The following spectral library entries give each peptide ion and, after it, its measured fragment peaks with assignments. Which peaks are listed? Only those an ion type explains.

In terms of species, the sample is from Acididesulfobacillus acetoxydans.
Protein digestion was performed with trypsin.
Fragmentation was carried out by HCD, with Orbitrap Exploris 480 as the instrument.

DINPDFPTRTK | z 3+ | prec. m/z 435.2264
mass:120.081, rel_int:43, ann:immonium F / mass:129.103, rel_int:16, ann:y1-H2O / mass:201.125, rel_int:100, ann:a2 / mass:229.119, rel_int:15, ann:b2 /
mass:301.687, rel_int:7, ann:y5 2+ / mass:360.158, rel_int:6, ann:internal PDF / mass:481.261, rel_int:29, ann:y8 2+ / mass:529.771, rel_int:7, ann:y9-NH3 2+ /
mass:538.283, rel_int:7, ann:y9 2+ / mass:585.338, rel_int:4, ann:y5-NH3 / mass:602.365, rel_int:51, ann:y5 / mass:732.402, rel_int:7, ann:y6-NH3 /
mass:749.440, rel_int:25, ann:y6 / mass:864.459, rel_int:15, ann:y7
Certainty: confident

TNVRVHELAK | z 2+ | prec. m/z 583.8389
mass:102.056, rel_int:5, ann:immonium E / mass:110.072, rel_int:4, ann:immonium H / mass:129.103, rel_int:33, ann:y1-H2O / mass:130.087, rel_int:15, ann:y1-NH3 /
mass:147.114, rel_int:34, ann:y1 / mass:200.141, rel_int:6, ann:y2-H2O / mass:216.099, rel_int:7, ann:b2 / mass:218.151, rel_int:36, ann:y2 /
mass:243.138, rel_int:2, ann:internal EL / mass:298.142, rel_int:7, ann:b3-NH3 / mass:331.237, rel_int:19, ann:y3 / mass:354.203, rel_int:18, ann:b6 2+ /
mass:409.721, rel_int:3, ann:b7-H2O 2+ / mass:418.724, rel_int:100, ann:b7 2+ / mass:442.268, rel_int:3, ann:y4-H2O / mass:460.280, rel_int:12, ann:y4 /
mass:471.271, rel_int:7, ann:b4 / mass:475.267, rel_int:65, ann:b8 2+ / mass:476.290, rel_int:3, ann:y8 2+ / mass:501.783, rel_int:3, ann:b9-H2O 2+ /
mass:510.784, rel_int:34, ann:b9 2+ / mass:524.804, rel_int:3, ann:y9-NH3 2+ / mass:533.315, rel_int:2, ann:y9 2+ / mass:570.339, rel_int:6, ann:b5 /
mass:574.830, rel_int:19, ann:precursor-H2O 2+ / mass:597.342, rel_int:5, ann:y5 / mass:679.403, rel_int:5, ann:a6 / mass:707.399, rel_int:32, ann:b6 /
mass:808.449, rel_int:8, ann:a7 / mass:836.442, rel_int:56, ann:b7 / mass:921.536, rel_int:9, ann:a8 / mass:934.554, rel_int:4, ann:y8-NH3 /
mass:949.526, rel_int:33, ann:b8 / mass:951.578, rel_int:4, ann:y8 / mass:992.575, rel_int:11, ann:a9 / mass:1020.565, rel_int:36, ann:b9
Certainty: confident